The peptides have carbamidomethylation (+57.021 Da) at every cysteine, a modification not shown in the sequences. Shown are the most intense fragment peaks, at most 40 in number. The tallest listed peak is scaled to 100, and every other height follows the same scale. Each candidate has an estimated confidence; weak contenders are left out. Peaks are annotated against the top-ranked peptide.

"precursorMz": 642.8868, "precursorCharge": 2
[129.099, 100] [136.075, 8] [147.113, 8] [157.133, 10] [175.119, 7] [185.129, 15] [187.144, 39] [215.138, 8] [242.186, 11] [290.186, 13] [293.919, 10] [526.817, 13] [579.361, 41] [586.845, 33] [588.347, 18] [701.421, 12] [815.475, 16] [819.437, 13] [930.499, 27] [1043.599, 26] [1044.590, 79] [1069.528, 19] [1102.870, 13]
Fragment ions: {"175.119": "y1+ +R", "588.347": "y6+", "815.475": "y8+ +NL", "930.499": "y9+ +D", "242.186": "b2+ +LK"}
Leading candidate: LKLDNLSALAAR
Assignment confidence: confident
Other candidates: nothing close
Modifications: none | Formula: C56H101N17O17 | Theoretical neutral mass: 1283.7561 Da | Error: +2.3 ppm | Intensity explained: 15% | Protein match: Spectrin alpha chain (alpha-Spec, P13395) | Species: Drosophila melanogaster | Order not fixed by the main ion series: L1-K2, N5-L6, S7-A11

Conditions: Sample source (organism): Drosophila melanogaster. Recorded for this sample: strain: w1118; material: sperm from seminal vesicles; time: 7 days old; medium: cornmeal medium. The peptides come from proteins digested with trypsin. Spectra were acquired on Q Exactive.